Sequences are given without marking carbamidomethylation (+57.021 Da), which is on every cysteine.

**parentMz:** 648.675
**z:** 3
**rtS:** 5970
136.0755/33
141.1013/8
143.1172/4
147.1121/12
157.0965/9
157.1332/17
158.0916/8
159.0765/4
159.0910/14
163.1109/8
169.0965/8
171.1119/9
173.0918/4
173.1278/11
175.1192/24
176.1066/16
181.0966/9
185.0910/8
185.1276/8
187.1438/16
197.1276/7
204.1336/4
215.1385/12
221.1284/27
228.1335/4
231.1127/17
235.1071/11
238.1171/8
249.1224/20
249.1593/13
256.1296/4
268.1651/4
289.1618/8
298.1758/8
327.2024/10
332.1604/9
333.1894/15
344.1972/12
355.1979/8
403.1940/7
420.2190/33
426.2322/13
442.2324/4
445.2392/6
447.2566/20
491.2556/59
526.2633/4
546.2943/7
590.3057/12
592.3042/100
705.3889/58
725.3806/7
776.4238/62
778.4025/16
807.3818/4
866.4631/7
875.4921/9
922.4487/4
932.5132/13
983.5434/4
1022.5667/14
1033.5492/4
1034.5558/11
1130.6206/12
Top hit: FTITTYSPTGVAITASGTR (confidence 0.99)
Theoretical neutral mass: 1943.0000 Da
Cleavages seen: 11 of 18
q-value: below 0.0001
Observed mass: 1943.003 Da
Order not shown by the fragments: F1-T2, I3-S7, P8-T9, G17-T18
Fragment annotation: [(136.0755, "Imm-Y"), (143.1172, "internal-VA-CO"), (157.0965, "internal-GV"), (157.1332, "internal-AI-CO"), (158.0916, "y1-NH3"), (159.0765, "internal-TG"), (171.1119, "internal-VA"), (173.0918, "internal-TA"), (175.1192, "y1"), (185.0910, "internal-SP"), (185.1276, "internal-AI"), (187.1438, "internal-TI-CO"), (197.1276, "internal-TI-H2O"), (215.1385, "internal-TI"), (221.1284, "a2"), (228.1335, "internal-GVA"), (231.1127, "b2-H2O"), (238.1171, "internal-PTG-H2O"), (249.1224, "b2"), (256.1296, "internal-PTG"), (333.1894, "y3"), (344.1972, "b3-H2O"), (355.1979, "internal-PTGV"), (403.1940, "y4-NH3"), (420.2190, "y4"), (426.2322, "internal-PTGVA"), (445.2392, "b4-H2O"), (491.2556, "y5"), (546.2943, "b5-H2O"), (592.3042, "y6"), (705.3889, "y7"), (776.4238, "y8"), (875.4921, "y9"), (932.5132, "y10"), (1130.6206, "y12")]

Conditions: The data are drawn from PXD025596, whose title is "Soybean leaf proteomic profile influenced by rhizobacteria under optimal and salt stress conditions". Biological source: Glycine max. Experimental condition: material: leaf; setting: growth chamber, vermiculite; time: 28 days after planting. The sample was digested using trypsin. What were the spectra measured on? Q Exactive HF.